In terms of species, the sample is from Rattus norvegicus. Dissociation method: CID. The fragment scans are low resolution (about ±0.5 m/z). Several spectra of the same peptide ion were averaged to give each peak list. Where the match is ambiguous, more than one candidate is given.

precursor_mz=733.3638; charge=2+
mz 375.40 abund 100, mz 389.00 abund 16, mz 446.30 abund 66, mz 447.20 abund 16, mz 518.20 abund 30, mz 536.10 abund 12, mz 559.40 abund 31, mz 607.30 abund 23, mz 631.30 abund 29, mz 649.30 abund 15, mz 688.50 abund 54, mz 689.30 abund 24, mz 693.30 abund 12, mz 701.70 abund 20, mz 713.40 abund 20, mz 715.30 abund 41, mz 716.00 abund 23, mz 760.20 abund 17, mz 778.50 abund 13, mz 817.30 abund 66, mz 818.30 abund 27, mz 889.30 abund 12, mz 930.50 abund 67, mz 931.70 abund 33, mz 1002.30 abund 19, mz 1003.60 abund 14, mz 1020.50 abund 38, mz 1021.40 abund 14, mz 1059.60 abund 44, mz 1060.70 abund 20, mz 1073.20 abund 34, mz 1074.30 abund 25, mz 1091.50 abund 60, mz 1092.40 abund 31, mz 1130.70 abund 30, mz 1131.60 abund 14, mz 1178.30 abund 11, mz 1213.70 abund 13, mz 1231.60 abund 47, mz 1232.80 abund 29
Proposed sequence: SM[Oxidation]TAELEELASIR (99%)
Elemental formula: C60H104N16O24S | Monoisotopic mass: 1464.7130 Da | Bond coverage: 9 of 12 | Taxon: Rattus norvegicus
Fragment assignments: 375.40 = y3, 930.50 = y8, 446.30 = y4, 817.30 = y7, 1091.50 = b10, 688.50 = y6, 1231.60 = y11, 1059.60 = y9, 1020.50 = b9, 559.40 = y5, 1092.40 = b10 isotope, 518.20 = b5-H2O, 1130.70 = y10, 631.30 = b6-H2O, 818.30 = y7 isotope, 1060.70 = y9 isotope, 760.20 = b7-H2O, 447.20 = y4 isotope, 389.00 = b4-H2O, 649.30 = b6, 1131.60 = y10 isotope, 1021.40 = b9 isotope, 1213.70 = y11-H2O, 778.50 = b7, 889.30 = b8-H2O, 536.10 = b5